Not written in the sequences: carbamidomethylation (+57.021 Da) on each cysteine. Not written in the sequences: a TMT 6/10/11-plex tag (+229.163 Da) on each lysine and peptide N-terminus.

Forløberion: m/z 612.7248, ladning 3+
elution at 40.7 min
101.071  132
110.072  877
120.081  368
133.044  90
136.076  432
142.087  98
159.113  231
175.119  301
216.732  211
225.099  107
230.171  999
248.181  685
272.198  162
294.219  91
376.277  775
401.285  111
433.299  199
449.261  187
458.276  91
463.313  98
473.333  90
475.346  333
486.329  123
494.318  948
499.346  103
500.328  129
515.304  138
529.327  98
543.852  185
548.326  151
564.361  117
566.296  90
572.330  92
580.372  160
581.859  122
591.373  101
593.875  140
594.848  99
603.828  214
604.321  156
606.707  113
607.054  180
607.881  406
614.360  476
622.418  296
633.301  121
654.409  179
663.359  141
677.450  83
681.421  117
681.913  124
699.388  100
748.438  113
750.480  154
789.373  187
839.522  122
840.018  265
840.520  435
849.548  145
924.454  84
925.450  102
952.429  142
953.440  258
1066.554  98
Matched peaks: 376.277 = y_1, 475.346 = y_2, 622.418 = y_3, 750.480 = y_4, 849.548 = y_5, 294.219 = b_1 2+, 401.285 = b_3 2+, 494.318 = b_5 2+, 543.852 = b_6 2+, 607.881 = b_7 2+, 681.421 = b_8 2+, 607.054 = prec-NH3 3+, 101.071 = Q immonium, 120.081 = F immonium, 230.171 = intact tag
Proposed sequence: KLTADVQFVK - 0.99
Modifications: only the fixed ones
Chemical formula: C77[13C]12H149N16[15N]3O21
Calculated monoisotopic mass: 1835.1489 Da
Matched intensity: 37%
Backbone bonds with an ion: 7 of 9
Residues whose order the peaks leave open: L2-T3, A4-D5

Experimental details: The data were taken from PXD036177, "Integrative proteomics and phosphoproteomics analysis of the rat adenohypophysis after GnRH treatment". Sample source (organism): Rattus norvegicus. Sample conditions: material: adenohypophysis; multiplexed conditions: negative control and GnRH (gonadorelin) treated. Cleavage enzyme: trypsin. Precursors were fragmented using HCD; instrument: Q Exactive HF.